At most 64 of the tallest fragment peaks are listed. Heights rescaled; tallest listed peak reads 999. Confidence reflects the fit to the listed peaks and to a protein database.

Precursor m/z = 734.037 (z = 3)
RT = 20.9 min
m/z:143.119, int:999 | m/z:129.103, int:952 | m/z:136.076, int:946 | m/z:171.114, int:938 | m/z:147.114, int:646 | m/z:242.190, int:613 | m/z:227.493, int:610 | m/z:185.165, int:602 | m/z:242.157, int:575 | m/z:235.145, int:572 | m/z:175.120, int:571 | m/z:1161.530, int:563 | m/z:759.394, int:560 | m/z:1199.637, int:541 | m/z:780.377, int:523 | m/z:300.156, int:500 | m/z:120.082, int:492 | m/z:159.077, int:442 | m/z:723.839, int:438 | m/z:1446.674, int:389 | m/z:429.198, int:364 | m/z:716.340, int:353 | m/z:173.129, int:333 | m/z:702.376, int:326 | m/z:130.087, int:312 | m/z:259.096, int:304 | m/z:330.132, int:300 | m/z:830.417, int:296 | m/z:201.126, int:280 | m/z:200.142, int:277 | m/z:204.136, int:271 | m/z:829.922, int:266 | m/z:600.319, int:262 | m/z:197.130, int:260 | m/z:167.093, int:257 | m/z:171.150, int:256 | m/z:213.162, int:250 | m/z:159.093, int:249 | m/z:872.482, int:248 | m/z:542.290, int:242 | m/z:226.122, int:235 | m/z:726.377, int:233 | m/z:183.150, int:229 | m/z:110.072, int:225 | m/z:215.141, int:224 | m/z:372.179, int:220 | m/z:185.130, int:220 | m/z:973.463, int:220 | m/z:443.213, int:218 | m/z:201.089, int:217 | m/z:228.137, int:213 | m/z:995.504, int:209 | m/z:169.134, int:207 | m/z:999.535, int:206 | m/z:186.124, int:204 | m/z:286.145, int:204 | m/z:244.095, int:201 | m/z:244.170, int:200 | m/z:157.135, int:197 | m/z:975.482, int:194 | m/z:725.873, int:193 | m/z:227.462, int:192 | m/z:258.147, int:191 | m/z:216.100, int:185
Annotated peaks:
y1 +K: 147.114
y8: 973.463
y10 +ST: 1161.530
y13 +GEV: 1446.674
y13++: 723.839
y14++ +L: 780.377
y15++ +V: 829.922
b2 +VA: 171.114
b3 +E: 300.156
b4 +E: 429.198
b5 +I: 542.290
y1-H2O: 129.103
y1-NH3: 130.087
y2-NH3: 258.147
a2: 143.119
int AEE: 330.132
int EEI: 372.179
int AEEI: 443.213
H immonium: 110.072
F immonium: 120.082
y15++ isotope: 830.417
Leading candidate: VAEEIVLGEVSTGAH[+57.0215]NDFQK
ID confidence: very low
Could also be: VAEEIVLGEVSTGAHND[+57.0215]FQK - very low
Neutral mass: 2199.089 Da

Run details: Enzyme used for proteolysis: trypsin. Instrument and fragmentation method: Q Exactive HF, HCD.